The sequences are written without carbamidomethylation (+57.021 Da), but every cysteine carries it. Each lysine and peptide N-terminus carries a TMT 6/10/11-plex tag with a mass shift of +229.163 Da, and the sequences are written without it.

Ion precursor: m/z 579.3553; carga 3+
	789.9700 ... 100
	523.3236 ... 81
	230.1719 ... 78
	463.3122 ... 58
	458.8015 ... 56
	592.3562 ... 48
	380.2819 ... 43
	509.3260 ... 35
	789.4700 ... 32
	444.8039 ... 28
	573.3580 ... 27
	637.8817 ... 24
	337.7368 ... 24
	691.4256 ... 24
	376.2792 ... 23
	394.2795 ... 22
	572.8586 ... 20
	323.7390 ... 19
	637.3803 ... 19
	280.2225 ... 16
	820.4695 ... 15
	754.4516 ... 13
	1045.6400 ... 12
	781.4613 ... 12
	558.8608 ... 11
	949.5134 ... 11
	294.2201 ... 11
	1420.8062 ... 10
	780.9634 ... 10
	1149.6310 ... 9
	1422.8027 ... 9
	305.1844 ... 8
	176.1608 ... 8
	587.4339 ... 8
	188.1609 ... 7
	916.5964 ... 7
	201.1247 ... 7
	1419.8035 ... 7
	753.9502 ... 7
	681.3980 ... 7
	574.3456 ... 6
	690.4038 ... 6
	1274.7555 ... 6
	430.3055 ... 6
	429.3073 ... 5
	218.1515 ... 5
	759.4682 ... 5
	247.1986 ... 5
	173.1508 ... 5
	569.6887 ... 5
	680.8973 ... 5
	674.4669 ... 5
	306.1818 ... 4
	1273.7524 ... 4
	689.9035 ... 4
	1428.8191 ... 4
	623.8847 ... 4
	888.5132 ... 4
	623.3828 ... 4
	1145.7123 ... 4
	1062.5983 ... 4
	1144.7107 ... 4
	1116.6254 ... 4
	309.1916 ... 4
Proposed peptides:
#1 KSLEEVESK 99%
Calculated mass: 1735.0336 Da
Precursor mass error: +6.0 ppm
Source protein: DNA-directed RNA polymerase subunit alpha (rpoA, B8G1Z4)
Precursor neutral mass: 1735.044 Da
Residues whose order the peaks leave open: none
Explained peaks:
* 523.32 = b5++
* 230.17 = whole tag
* 463.31 = y2
* 458.80 = b4++
* 592.36 = y3
* 573.36 = p-H2O+++
* 637.88 = b7++ M+1
* 337.74 = b2++
* 691.43 = y4
* 376.28 = y1
* 394.28 = b3++
* 572.86 = b6++
* 637.38 = b7++
* 820.47 = y5
* 1045.64 = b5
* 949.51 = y6
* 294.22 = b1++
* 1149.63 = y8
* 587.43 = b1
* 916.60 = b4
* 201.12 = int(SL)
* 681.40 = b8++ M+1
* 574.35 = y3-H2O
* 1274.76 = b7 M+1
* 680.90 = b8++
* 674.47 = b2
* 1273.75 = b7
* 1145.71 = b6 M+1
* 1062.60 = y7
* 1144.71 = b6

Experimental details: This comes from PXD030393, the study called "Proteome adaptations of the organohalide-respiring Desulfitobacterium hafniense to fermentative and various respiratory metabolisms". Organism(s): Desulfitobacterium hafniense DCB-2. Recorded for this sample: strain: DCB-2; material: cells; extract: OFF-Gel peptide fraction; fraction: 03. Proteins were proteolysed with trypsin. Data were collected with HCD fragmentation on Orbitrap Fusion Lumos.